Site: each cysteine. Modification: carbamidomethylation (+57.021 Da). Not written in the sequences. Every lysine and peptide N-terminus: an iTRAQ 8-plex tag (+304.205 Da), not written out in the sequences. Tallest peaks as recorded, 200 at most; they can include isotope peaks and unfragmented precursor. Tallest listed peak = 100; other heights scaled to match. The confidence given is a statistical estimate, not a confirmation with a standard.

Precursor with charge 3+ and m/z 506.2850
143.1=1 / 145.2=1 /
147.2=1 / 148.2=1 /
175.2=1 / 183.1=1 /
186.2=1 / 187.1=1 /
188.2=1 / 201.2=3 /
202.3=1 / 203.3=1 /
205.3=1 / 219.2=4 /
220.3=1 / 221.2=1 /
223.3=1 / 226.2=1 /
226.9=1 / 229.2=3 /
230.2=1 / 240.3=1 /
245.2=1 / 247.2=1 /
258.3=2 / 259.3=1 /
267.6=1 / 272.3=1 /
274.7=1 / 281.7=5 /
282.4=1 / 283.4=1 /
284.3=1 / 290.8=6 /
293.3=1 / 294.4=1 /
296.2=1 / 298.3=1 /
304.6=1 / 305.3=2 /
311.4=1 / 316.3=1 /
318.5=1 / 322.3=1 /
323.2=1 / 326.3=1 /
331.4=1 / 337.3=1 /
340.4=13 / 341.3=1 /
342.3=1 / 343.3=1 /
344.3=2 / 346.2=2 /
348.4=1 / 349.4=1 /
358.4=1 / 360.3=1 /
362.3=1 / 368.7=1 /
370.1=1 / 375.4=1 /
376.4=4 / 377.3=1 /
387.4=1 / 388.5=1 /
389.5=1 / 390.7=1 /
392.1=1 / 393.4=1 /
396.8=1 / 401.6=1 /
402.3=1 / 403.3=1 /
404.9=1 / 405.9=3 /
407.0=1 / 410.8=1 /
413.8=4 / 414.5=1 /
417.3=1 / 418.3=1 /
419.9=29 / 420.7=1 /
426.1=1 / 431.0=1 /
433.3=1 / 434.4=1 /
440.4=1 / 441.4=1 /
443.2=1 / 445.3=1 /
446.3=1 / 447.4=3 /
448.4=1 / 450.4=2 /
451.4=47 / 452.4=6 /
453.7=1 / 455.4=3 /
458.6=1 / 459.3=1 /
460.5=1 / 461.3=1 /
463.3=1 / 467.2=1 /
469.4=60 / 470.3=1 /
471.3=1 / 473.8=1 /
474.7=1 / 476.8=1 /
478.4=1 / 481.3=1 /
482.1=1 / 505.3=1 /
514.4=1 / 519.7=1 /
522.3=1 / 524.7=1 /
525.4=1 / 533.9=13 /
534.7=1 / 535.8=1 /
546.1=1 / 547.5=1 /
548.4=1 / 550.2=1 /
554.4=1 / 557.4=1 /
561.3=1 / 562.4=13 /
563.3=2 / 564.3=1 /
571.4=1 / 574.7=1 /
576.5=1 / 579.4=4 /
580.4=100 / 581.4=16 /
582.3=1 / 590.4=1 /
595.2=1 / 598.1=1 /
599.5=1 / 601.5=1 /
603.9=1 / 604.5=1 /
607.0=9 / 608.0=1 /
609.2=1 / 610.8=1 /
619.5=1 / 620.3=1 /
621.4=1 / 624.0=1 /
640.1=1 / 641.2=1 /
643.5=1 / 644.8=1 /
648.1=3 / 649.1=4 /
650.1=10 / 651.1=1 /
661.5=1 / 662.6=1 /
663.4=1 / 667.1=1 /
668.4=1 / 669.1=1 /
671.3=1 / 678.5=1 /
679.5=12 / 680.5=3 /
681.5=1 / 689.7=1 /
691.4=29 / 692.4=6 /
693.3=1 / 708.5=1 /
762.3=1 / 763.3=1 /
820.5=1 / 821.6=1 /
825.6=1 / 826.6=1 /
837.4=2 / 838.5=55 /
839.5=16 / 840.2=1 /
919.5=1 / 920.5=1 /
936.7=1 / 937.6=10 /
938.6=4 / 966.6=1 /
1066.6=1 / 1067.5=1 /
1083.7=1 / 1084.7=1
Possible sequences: {"AADEFVEK": "99%"}
Chemical formula: C54[13C]14H109N15[15N]2O21; Calculated monoisotopic mass: 1515.8394 Da; Error: -4.1 ppm; Cleavages seen: 6 of 7; Source protein: Hydroxyacyl-coenzyme A dehydrogenase, mitochondrial (Hadh, Q9WVK7); Location: 88-95; Precursor neutral mass: 1515.833 Da
Peaks accounted for: y2²⁺ 290.8, y3²⁺ 340.4, b4²⁺ 346.2, b1 376.4, b1+i 377.3, y4²⁺ 413.8, b5²⁺ 419.9, b2 447.4, b2+i 448.4, y1 451.4, y1+i 452.4, b6²⁺ 469.4, b7²⁺ 533.9, b3 or y2-H2O 562.4, y2 580.4, y2+i 581.4, y3 679.5, y3+i 680.5, b4 691.4, b4+i 692.4, b5 838.5, b5+i 839.5, b6 937.6

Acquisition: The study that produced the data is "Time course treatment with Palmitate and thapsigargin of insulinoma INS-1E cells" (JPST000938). The analysed material came from Rattus rattus. Conditions of this sample: material: INS-1E insulinoma cells; strain: INS-1E. The sample was digested using trypsin. Instrument: LTQ Orbitrap Velos, CID. Fragment m/z values are accurate only to about 0.5.